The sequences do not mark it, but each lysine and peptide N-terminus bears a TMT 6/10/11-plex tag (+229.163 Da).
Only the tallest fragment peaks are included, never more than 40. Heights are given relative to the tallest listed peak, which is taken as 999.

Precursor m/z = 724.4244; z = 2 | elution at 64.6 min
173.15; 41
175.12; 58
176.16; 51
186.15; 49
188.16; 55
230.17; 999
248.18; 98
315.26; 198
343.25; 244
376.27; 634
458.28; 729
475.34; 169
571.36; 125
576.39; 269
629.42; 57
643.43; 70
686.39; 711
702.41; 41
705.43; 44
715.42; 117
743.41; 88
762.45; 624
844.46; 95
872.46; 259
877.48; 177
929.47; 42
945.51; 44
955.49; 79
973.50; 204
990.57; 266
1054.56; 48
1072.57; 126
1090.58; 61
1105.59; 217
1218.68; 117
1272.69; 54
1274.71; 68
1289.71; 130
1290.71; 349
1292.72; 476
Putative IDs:
* LDLDGETVK (confidence 99%)
Molecular formula: C58[13C]8H112N12[15N]2O21; Mass error: +0.5 ppm; Intensity explained: 78%; Bonds covered: 8 of 8; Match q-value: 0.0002
Ion assignments:
* 376.27 = y1 +K
* 475.34 = y2 +V
* 576.39 = y3 +T
* 705.43 = y4 +E
* 762.45 = y5 +G
* 877.48 = y6 +D
* 990.57 = y7 +L
* 1105.59 = y8 +D
* 343.25 = b1 +L
* 458.28 = b2 +D
* 571.36 = b3 +L
* 686.39 = b4 +D
* 743.41 = b5 +G
* 872.46 = b6 +E
* 973.50 = b7 +T
* 1072.57 = b8 +V
* 955.49 = b7-H2O
* 1054.56 = b8-H2O
* 315.26 = a1
* 844.46 = a6
* 945.51 = a7
* 715.42 = prec-H2O++
* 230.17 = tag ion

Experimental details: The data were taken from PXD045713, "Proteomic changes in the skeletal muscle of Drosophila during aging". This sample is of Drosophila melanogaster origin. Conditions of this sample: run type: fraction series; strain: w1118; material: thorax (skeletal muscle), male; mixed conditions: age 1 week and 8 weeks; fraction: 12. Proteolysis: trypsin. Instrument: Orbitrap Fusion; fragmentation: HCD.